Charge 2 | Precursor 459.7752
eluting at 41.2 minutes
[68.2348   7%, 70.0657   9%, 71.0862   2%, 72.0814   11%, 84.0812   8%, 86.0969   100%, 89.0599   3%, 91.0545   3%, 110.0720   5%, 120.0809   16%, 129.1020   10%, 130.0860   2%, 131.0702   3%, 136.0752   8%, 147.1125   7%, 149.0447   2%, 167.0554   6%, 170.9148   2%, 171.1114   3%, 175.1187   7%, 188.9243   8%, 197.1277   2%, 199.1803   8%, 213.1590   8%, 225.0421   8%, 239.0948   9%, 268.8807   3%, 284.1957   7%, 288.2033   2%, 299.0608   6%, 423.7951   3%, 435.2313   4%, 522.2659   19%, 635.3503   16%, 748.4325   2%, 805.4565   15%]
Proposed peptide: IGIISPYR
Confidence: 0.99
Modified residues: none; Intensity explained: 57%; Observed mass: 917.536 Da; Order not shown by the fragments: P6-Y7
Peak labels:
  70.0657 imm P
  86.0969 imm L/I
  136.0752 imm Y
  171.1114 b2
  175.1187 y1
  284.1957 b3
  435.2313 y3
  522.2659 y4
  635.3503 y5
  748.4325 y6
  805.4565 y7

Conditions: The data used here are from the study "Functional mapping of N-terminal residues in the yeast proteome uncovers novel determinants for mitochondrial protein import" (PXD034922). Species of origin: Saccharomyces cerevisiae. Sample details: strain: BY4741; material: cells; genotype: ARD1-protein A tagged; treatment: bait Ard1p (NatA); extract: IgG affinity purification of translating ribosomes (sel-TRAP). Digest: trypsin. Instrument: Q Exactive (fragmentation by HCD).